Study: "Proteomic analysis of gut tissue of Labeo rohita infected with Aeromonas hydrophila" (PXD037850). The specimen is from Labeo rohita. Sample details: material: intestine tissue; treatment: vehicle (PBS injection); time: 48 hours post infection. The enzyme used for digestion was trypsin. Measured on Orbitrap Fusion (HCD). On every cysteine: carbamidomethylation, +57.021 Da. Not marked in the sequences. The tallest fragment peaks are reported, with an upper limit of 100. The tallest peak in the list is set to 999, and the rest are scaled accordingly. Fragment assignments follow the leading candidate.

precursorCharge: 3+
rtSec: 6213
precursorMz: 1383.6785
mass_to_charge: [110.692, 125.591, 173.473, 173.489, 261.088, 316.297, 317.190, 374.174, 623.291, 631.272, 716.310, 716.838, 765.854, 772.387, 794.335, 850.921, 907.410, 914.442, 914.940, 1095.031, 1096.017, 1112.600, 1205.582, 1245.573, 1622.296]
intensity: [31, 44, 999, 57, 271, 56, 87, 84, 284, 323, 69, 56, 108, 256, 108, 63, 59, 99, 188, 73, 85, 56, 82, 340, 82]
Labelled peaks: [(317.190, "y3"), (772.387, "y7"), (1245.573, "y11"), (623.291, "y11++"), (765.854, "y14++"), (914.442, "y17++"), (1095.031, "y20++"), (261.088, "b2"), (374.174, "b3"), (631.272, "b5"), (794.335, "b6"), (907.410, "b7"), (1205.582, "b10"), (914.940, "y17++ isotope")]
Sequence: [Acetyl]-AM[Oxidation]IQEYLGQLTLQLGGGEPTYPTVVADPNFDPDKDAAR
Est. probability: 90%
Chemical formula: C183H282N46O62S; Calculated monoisotopic mass: 4148.0048 Da; Explained intensity: 60%; Bond coverage: 12 of 37; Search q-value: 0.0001; From protein: Annexin (H4Q32_018301, A0ABQ8LD50); Position in protein: 2-39; Taxon: Labeo rohita; Measured neutral mass: 4148.014 Da